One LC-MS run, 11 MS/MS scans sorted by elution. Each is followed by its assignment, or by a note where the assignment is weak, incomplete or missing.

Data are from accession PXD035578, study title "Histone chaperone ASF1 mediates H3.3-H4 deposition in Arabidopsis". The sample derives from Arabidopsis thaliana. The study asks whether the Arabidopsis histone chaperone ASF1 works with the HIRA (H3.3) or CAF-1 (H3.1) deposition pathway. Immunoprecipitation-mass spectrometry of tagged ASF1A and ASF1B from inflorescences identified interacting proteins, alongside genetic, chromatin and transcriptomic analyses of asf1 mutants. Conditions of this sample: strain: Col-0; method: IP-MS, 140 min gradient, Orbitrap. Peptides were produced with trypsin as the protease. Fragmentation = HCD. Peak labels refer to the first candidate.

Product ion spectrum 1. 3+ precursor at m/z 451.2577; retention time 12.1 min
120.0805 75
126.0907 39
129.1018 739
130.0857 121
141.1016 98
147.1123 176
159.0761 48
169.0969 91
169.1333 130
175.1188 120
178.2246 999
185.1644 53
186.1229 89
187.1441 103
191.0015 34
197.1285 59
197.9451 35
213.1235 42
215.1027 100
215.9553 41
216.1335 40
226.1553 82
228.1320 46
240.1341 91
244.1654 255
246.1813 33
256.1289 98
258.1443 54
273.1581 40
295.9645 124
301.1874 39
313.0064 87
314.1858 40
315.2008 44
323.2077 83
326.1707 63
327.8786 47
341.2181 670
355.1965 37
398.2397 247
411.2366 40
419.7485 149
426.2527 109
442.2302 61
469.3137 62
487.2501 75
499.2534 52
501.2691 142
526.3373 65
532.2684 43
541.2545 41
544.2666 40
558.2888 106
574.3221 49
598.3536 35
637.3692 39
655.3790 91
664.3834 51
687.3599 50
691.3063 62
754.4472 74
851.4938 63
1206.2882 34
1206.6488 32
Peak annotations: 147.1123 y1 +K, 244.1654 y2 +P, 341.2181 y3 +P, 469.3137 y4 +K, 655.3790 y5 +E(cam), 754.4472 y6 +V, 851.4938 y7 +P, 426.2527 y7 2+, 216.1335 b2 +SK, 315.2008 b3 +V, 501.2691 b5 +DA, 442.2302 b8 2+ +PVE(cam), 129.1018 y1-H2O, 130.0857 y1-NH3, 226.1553 y2-H2O, 323.2077 y3-H2O, 637.3692 y5-H2O
Possible peptides:
* SKVDAPVE(cam)KPPK 40%
* SKVDAPVEK(cam)PPK 30%
* something unlisted 30%

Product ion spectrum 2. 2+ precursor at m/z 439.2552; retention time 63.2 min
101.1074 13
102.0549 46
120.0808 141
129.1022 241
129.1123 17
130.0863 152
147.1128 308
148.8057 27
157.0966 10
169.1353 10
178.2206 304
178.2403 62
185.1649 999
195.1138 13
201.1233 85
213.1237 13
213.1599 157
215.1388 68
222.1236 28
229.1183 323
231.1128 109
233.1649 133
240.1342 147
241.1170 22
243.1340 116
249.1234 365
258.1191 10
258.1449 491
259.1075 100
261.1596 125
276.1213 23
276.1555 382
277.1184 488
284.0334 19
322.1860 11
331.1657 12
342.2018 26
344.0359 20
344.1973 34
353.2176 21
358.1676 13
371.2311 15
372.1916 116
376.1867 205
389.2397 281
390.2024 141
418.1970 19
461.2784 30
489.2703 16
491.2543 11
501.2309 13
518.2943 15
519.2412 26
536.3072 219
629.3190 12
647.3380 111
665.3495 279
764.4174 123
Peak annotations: 147.1128 y1 +K, 276.1555 y2 +E, 389.2397 y3 +L, 536.3072 y4 +F, 665.3495 y5 +E, 764.4174 y6 +V, 213.1599 b2 +LV, 342.2018 b3 +E, 489.2703 b4 +F, 129.1022 y1-H2O, 130.0863 y1-NH3, 258.1449 y2-H2O, 371.2311 y3-H2O, 518.2943 y4-H2O, 647.3380 y5-H2O, 185.1649 a2, 461.2784 a4, 201.1233 VE-CO internal, 215.1388 LE-CO internal, 229.1183 VE internal, 233.1649 FL-CO internal, 243.1340 LE internal, 249.1234 EF-CO internal, 259.1075 EF-H2O internal, 261.1596 FL internal, 277.1184 EF internal, 372.1916 EFL-H2O internal, 376.1867 VEF internal, 390.2024 EFL internal, 519.2412 EFLE internal, 101.1074 imm K, 102.0549 imm E, 120.0808 imm F
Possible peptides:
* LVEFLEK 99%
Modified residues: none
Mass error: +0.2 ppm
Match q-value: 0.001

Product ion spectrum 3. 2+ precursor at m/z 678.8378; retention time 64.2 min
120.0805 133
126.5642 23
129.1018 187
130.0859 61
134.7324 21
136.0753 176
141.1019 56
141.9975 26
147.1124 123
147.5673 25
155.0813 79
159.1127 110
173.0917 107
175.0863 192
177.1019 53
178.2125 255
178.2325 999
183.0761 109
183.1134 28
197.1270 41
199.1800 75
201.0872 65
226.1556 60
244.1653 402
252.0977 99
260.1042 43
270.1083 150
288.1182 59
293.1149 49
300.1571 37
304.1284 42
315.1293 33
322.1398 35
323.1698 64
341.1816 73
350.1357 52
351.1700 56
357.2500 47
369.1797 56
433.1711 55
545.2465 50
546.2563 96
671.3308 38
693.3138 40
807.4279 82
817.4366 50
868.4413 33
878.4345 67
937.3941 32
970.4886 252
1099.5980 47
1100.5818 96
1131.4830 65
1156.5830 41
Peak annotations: 147.1124 y1 +K, 244.1653 y2 +P, 357.2500 y3 +L, 807.4279 y7, 970.4886 y8 +Y, 1156.5830 y10 +SV, 201.0872 b2 +EA, 288.1182 b3 +S, 129.1018 y1-H2O, 130.0859 y1-NH3, 226.1556 y2-H2O, 183.0761 b2-H2O, 270.1083 b3-H2O, 369.1797 b4-H2O, 173.0917 a2, 304.1284 GYT-H2O internal, 322.1398 GYT internal, 350.1357 YEG internal, 136.0753 imm Y
Possible peptides:
* EASVYEGYTLPK 99%
Modified residues: none
Mass error: +0.1 ppm
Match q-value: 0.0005

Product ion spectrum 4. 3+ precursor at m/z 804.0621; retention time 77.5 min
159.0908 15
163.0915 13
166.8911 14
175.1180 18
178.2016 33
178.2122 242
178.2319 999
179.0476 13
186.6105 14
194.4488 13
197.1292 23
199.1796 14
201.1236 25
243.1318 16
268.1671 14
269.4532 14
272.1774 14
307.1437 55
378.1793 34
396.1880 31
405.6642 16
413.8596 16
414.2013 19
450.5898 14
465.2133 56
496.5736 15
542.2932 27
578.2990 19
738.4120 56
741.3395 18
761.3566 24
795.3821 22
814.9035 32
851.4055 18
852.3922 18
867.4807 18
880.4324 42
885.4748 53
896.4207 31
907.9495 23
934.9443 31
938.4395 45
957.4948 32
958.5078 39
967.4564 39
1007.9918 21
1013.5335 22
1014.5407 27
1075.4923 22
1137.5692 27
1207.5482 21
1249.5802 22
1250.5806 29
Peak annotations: 307.1437 y2 +C(cam)K, 378.1793 y3 +A, 465.2133 y4 +S, 578.2990 y5 +I, 851.4055 y7 +SW, 938.4395 y8 +S, 1075.4923 y9 +H, 1249.5802 y11 +SS, 542.2932 b6, 738.4120 b8 +PV, 885.4748 b9 +F, 1013.5335 b10 +Q, 867.4807 b9-H2O, 1007.9918 b19-NH3 2+, 268.1671 APV internal, 159.0908 imm W, 1014.5407 b10 13C, 1250.5806 y11 13C
Possible peptides:
* KPGTSAPVFQFSSHSSWISAC(cam)K isolated at M+1 99%
Modified residues: carbamidomethylation on C21
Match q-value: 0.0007

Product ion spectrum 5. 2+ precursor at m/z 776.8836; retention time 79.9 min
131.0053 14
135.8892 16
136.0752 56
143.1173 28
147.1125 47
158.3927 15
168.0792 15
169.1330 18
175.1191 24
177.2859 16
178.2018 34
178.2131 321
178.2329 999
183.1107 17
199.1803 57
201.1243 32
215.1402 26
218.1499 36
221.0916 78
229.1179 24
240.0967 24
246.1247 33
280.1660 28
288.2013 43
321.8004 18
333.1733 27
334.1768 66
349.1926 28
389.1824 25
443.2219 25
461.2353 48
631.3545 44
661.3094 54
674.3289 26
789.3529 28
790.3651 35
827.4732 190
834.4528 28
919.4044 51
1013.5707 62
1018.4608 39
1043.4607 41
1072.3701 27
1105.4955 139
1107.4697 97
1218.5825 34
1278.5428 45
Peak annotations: 147.1125 y1 +K, 218.1499 y2 +A, 333.1733 y3 +D, 461.2353 y4 +Q, 661.3094 y6 +AE, 790.3651 y7 +E, 919.4044 y8 +E, 1018.4608 y9 +V, 1105.4955 y10 +S, 1218.5825 y11 +L, 221.0916 b2 +YG, 334.1768 b3 +L, 201.1243 y2-NH3, 443.2219 y4-H2O, 136.0752 imm Y
Possible peptides:
* YGLLSVEEAEQDAK isolated at M+1 99%
Modified residues: none
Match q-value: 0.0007

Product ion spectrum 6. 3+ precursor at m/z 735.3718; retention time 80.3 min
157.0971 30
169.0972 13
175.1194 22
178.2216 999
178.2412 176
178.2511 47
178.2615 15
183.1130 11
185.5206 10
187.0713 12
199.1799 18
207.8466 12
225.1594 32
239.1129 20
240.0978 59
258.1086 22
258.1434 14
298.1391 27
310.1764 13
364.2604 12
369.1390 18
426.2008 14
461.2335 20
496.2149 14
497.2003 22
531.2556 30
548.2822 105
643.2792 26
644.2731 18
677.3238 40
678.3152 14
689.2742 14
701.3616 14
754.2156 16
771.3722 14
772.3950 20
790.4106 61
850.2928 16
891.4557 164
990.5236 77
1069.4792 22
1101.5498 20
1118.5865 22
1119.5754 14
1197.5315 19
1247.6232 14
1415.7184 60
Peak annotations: 175.1194 y1 +R, 548.2822 y4 +PFE, 677.3238 y5 +E, 790.4106 y6 +L, 891.4557 y7 +T, 990.5236 y8 +V, 1118.5865 y9 +Q, 1247.6232 y10 +E, 1415.7184 y12 +PA, 531.2556 y4-NH3, 1101.5498 y9-NH3, 239.1129 b2-H2O, 240.0978 b2-NH3, 369.1390 b3-NH3, 496.2149 b4-H2O, 497.2003 b4-NH3, 643.2792 b5-H2O, 644.2731 b5-NH3, 771.3722 b6-H2O, 1069.4792 b9-NH3, 298.1391 PAE internal, 426.2008 PAEQ internal
Possible peptides:
* QQEQFKPAEQVTLEPFER 99%
Modified residues: none
Mass error: +1.2 ppm
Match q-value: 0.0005

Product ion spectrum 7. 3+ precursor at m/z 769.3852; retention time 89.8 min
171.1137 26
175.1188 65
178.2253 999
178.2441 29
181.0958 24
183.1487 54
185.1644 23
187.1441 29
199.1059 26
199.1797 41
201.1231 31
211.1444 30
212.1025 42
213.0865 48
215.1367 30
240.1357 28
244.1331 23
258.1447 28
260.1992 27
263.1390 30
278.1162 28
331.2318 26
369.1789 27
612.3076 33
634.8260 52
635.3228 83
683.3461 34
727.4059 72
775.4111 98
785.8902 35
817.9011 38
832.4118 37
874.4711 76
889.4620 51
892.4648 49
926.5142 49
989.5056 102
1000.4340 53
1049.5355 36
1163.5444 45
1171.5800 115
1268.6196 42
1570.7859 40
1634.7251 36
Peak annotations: 175.1188 y1 +R, 775.4111 y6, 889.4620 y7 +N, 1171.5800 y10 +PNA, 1268.6196 y11 +P, 634.8260 y11 2+, 683.3461 y12 2+ +P, 612.3076 b7-H2O, 244.1331 a3
Possible peptides:
* VN(deam)GLSASVPDPPPNANPNLEFR 75%
* something unlisted 25%

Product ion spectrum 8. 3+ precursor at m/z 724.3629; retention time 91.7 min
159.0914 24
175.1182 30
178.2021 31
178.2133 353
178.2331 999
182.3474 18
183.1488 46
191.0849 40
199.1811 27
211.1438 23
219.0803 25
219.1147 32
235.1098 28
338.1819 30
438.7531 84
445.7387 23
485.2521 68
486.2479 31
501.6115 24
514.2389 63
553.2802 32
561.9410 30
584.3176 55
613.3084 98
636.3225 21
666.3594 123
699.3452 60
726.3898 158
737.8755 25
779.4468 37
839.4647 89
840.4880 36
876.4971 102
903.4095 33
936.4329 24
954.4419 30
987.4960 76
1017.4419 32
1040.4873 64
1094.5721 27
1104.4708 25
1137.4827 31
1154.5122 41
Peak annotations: 175.1182 y1 +R, 338.1819 y2 +Y, 485.2521 y3 +F, 584.3176 y4 +V, 699.3452 y5 +D, 903.4095 y7 +GM(ox), 1017.4419 y8 +N, 1104.4708 y9 +S, 235.1098 b2 +AY, 514.2389 b5 +AHA, 613.3084 b6 +V, 726.3898 b7 +L, 839.4647 b8 +L, 1154.5122 y10-CH4SO, 486.2479 a5
Possible peptides:
* AYAHAVLLLNSNGM(ox)DVFYR isolated at M+1 98%
Modified residues: oxidation on M14
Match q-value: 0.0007

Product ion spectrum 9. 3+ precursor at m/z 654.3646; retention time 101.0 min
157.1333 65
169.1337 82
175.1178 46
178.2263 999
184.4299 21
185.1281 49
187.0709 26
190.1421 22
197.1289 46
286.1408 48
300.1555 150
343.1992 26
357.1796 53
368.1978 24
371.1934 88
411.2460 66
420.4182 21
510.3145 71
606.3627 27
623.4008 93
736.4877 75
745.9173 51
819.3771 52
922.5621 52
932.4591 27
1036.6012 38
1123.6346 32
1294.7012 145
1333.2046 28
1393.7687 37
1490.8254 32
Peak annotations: 175.1178 y1 +R, 411.2460 y3 +HV, 510.3145 y4 +V, 623.4008 y5 +I, 736.4877 y6 +I, 922.5621 y7 +W, 1036.6012 y8 +N, 1123.6346 y9 +S, 1294.7012 y11 +GN, 1393.7687 y12 +V, 1490.8254 y13 +P, 745.9173 y13 2+, 185.1281 b2 +AI, 300.1555 b3 +D, 371.1934 b4 +A, 157.1333 a2, 343.1992 a4, 169.1337 VP-CO internal, 187.0709 DA internal, 197.1289 VP internal, 286.1408 DAV internal
Possible peptides:
* AIDAVPVGNSNWIIVHVR isolated at M+1 99%
Modified residues: none
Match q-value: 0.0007

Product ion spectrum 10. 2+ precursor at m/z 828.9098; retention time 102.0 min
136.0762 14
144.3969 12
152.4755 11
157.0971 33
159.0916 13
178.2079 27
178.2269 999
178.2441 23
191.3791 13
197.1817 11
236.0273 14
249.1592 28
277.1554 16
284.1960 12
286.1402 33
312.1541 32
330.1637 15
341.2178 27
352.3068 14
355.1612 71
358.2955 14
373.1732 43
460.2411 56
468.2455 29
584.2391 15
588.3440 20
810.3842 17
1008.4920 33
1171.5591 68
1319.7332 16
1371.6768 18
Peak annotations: 460.2411 y4, 588.3440 y5 +K, 1008.4920 y9, 1171.5591 y10 +Y, 1371.6768 y12 +SI, 157.0971 b1 +(carb)-L, 286.1402 b2 +E, 373.1732 b3 +S, 355.1612 b3-H2O, 468.2455 b4-H2O, 312.1541 ESI-H2O internal, 330.1637 ESI internal, 136.0762 imm Y
Possible peptides:
* (carb)-LESIYGSFEKPSEK 85%
* something unlisted 15%
Modified residues: carbamylation on the N-terminus
Mass error: +0.5 ppm
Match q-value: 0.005

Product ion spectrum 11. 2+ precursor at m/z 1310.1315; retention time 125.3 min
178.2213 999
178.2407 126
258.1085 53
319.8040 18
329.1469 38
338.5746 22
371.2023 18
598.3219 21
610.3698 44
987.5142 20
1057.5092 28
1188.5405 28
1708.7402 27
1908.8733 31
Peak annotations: 610.3698 y6, 1057.5092 y10, 1188.5405 y11 +M, 258.1085 b3 +GEA, 598.3219 b7
Possible peptides:
* GEAIAVGIAEMTTSVMATC(cam)DHGVVAK isolated at M+1 60%
* something unlisted 40%